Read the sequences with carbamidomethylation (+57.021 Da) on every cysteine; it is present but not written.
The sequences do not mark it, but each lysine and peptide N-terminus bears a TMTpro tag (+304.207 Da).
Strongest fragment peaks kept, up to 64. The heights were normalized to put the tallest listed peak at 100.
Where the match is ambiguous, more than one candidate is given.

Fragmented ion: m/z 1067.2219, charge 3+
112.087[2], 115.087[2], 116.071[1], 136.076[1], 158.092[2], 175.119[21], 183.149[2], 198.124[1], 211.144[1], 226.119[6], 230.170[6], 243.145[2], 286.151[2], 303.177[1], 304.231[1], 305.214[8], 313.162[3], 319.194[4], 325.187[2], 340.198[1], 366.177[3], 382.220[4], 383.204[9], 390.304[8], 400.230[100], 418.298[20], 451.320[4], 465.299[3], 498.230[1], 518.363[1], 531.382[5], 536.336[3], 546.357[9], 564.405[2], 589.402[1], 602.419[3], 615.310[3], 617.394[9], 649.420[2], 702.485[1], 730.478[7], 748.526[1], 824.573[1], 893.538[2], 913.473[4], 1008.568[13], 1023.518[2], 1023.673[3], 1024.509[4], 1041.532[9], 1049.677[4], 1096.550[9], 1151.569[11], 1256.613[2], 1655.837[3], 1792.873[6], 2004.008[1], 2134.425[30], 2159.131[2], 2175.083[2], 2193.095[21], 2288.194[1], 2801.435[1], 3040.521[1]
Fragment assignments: {"175.119": "y1 +R", "303.177": "y2 +Q", "400.230": "y3 +P", "913.473": "y8", "1041.532": "y9 +Q", "1655.837": "y14", "1096.550": "y19++", "418.298": "b1 +L", "546.357": "b2 +Q", "617.394": "b3 +A", "730.478": "b4 +L", "893.538": "b5 +Y", "1008.568": "b6 +D", "2159.131": "b16", "158.092": "y1-NH3", "286.151": "y2-NH3", "382.220": "y3-H2O", "383.204": "y3-NH3", "498.230": "y4-NH3", "1023.518": "y9-H2O", "1024.509": "y9-NH3", "2175.083": "y19-NH3", "390.304": "a1", "518.363": "a2", "589.402": "a3", "702.485": "a4", "183.149": "int. PI-CO", "198.124": "int. QP-CO", "211.144": "int. PI", "226.119": "int. QP", "325.187": "int. PIN", "112.087": "immonium R-NH3", "136.076": "immonium Y", "305.214": "tag ion"}
Peptide call: LQALYDPINPDRETLDQPSLTDPQR [0.99]
Calculated monoisotopic mass: 3198.6482 Da; Precursor error: -1.3 ppm; Source protein: Transmembrane protein 143 (TMEM143, Q96AN5); Protein positions: 122-146; Protein's organism: Homo sapiens; Measured neutral mass: 3198.644 Da

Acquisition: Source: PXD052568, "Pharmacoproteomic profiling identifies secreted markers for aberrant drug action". In terms of species, the sample is from Homo sapiens. The study profiled the effects of 46 drugs and 8 tool compounds with different levels of liver-injury concern on the secretome of HepaRG hepatocyte-like cells, using TMT-based proteomics. Intracellular thermal proteome profiling was used to link dysregulated mechanisms to extracellular markers. The sample: strain: HepaRG. The digesting enzyme was trypsin.